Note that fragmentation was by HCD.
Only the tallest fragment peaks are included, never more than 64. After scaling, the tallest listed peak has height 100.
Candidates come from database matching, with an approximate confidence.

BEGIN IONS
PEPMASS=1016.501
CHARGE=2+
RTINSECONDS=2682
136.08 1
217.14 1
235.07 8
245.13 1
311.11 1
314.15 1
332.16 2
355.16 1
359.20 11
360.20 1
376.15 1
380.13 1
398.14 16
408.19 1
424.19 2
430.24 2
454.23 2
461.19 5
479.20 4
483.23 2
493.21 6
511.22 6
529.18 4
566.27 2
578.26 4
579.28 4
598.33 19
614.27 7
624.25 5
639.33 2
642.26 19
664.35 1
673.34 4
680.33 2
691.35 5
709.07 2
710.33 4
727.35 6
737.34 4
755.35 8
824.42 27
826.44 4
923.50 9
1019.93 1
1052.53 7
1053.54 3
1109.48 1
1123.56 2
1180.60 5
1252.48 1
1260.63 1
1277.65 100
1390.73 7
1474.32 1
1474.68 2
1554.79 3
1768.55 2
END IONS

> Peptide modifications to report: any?
Yes, it carries oxidation on M4.

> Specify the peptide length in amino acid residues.
The peptide is 19 residues long.

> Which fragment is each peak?
y3 at 359.20, y4 at 430.24, y6 at 598.33, y8 at 824.42, y9 at 923.50, y10 at 1052.53, y11 at 1123.56, y12 at 1180.60, y13 at 1277.65, y13^2 at 639.33, y14 at 1390.73, b2 at 245.13, b3 at 332.16, b4 at 479.20, b5 at 642.26, b6 at 755.35, b10 at 1109.48, y13-NH3 at 1260.63, b3-H2O at 314.15, b4-H2O at 461.19, b5-CH4SO at 578.26, b5-H2O at 624.25, b6-CH4SO at 691.35, b6-H2O at 737.34, a2 at 217.14, a5 at 614.27, a6 at 727.35, internal-SM(ox) at 235.07, internal-M(ox)Y at 311.11, internal-PGAE at 355.16, internal-SM(ox)Y-H2O at 380.13, internal-SM(ox)Y at 398.14, internal-M(ox)YL at 424.19, internal-PGAEV at 454.23, internal-ISM(ox)Y at 511.22, immonium Y at 136.08

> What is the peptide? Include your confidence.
{"MISM(ox)YLPGAEVPEPAAPSR": "high"}